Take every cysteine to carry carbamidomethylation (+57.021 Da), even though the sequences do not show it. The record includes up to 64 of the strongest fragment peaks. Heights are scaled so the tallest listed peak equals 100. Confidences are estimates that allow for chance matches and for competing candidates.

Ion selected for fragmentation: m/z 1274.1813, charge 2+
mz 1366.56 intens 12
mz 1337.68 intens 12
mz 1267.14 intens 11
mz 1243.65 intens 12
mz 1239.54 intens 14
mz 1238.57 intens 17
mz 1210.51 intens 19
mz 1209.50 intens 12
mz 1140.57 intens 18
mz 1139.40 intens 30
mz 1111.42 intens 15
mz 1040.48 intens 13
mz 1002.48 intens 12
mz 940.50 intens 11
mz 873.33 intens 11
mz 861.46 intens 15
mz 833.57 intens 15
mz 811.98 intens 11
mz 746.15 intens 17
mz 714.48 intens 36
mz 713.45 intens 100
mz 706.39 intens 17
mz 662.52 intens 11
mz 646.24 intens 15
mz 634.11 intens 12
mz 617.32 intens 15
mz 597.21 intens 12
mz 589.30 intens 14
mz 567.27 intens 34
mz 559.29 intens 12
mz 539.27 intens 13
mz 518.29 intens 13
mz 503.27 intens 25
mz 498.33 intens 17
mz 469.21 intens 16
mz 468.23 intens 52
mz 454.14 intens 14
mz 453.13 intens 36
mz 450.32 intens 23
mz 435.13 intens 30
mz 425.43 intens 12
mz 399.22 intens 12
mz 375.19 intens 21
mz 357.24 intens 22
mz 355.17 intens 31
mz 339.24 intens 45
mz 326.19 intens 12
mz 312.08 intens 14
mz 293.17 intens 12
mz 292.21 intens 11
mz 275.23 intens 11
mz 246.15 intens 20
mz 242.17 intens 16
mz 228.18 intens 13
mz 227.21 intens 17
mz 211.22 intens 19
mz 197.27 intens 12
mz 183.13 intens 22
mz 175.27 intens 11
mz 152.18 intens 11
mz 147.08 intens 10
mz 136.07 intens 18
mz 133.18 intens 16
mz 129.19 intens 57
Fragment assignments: y(1) +K 147.08 | y(2) +V 246.15 | y(3) +E 375.19 | y(4) +K 503.27 | y(6) +PL 713.45 | y(8) +NI 940.50 | b(3) +VPE 326.19 | b(5) +QY 617.32 | b(7) +QQ 873.33 | b(8) +E 1002.48 | b(9) +H 1139.40 | b(10) +V 1238.57 | b(11) +Q 1366.56 | y(1)-H2O 129.19 | a(5) 589.30 | a(10) 1210.51 | a(9) or y(19)++ 1111.42 | immonium Y 136.07 | y(6) 13C 714.48 | b(9) 13C 1140.57 | b(10) 13C 1239.54
Top candidate: VPEQYQQEHVQGAINIPLKEVK
Confidence: firm, 99%
PTMs: none
Calculated monoisotopic mass: 2546.3493 Da
Intensity explained: 39%
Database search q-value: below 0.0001
Stretches of unproven order: V1-E3, Q4-Y5, G12-I14, N15-I16, P17-L18

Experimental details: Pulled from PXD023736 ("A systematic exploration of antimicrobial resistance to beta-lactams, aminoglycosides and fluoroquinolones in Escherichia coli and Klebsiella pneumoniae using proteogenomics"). Source organism: Escherichia coli. Overnight Mueller-Hinton II broth cultures pelleted; lysis in deoxycholate buffer with heat and sonication, reduction, alkylation, acetone precipitation, trypsin digestion; nano-LC C18 90-min gradient, Orbitrap Fusion Lumos DDA, HCD with ion trap MS/MS. Conditions of this sample: material: cell pellet; medium: Mueller-Hinton II broth; time: overnight culture. Protease for the digest: trypsin. Setup: Orbitrap Fusion Lumos, HCD. Expect fragment mass errors of up to 0.5 m/z.